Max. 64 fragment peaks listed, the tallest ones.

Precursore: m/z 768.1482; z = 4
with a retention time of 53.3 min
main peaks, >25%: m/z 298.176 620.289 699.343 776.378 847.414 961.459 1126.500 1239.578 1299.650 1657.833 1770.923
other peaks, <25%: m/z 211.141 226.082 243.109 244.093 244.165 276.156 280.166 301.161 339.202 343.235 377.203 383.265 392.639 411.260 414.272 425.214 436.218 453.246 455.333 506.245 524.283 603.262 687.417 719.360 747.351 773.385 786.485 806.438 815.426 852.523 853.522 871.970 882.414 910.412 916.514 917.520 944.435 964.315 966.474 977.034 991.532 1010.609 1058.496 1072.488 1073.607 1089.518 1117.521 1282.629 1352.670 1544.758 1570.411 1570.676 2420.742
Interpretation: GSRPVSDYGRPPQFILPLQNAGVNETEK (confidence 99%)
Mods: none
Theoretical neutral mass: 3068.5679 Da
Intensity explained: 63%
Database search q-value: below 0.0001
Observed mass: 3068.564 Da
Order not shown by the fragments: G1-R3, P4-D7, Y8-F14, P17-L18, E27-K28
Marked peaks: [(226.082, "internal NE-H2O"), (243.109, "internal QN"), (244.093, "internal NE"), (276.156, "y2"), (301.161, "b3"), (339.202, "internal PLQ"), (377.203, "y3"), (453.246, "internal PLQN"), (506.245, "y4"), (524.283, "internal PLQNA"), (603.262, "y5-NH3"), (620.289, "y5"), (699.343, "b7"), (719.360, "y6"), (776.378, "y7"), (847.414, "y8"), (944.435, "y9-NH3"), (961.459, "y9"), (1058.496, "b10-NH3"), (1072.488, "y10-NH3"), (1089.518, "y10"), (1282.629, "y12-NH3"), (1299.650, "y12"), (1544.758, "b14"), (1657.833, "b15"), (1770.923, "b16")]

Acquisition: Material from Schistosoma mansoni was analysed. Sample details: material: esophageal fragment; time: adult, 45 days after mouse infection. The protein sample was treated with trypsin for digestion.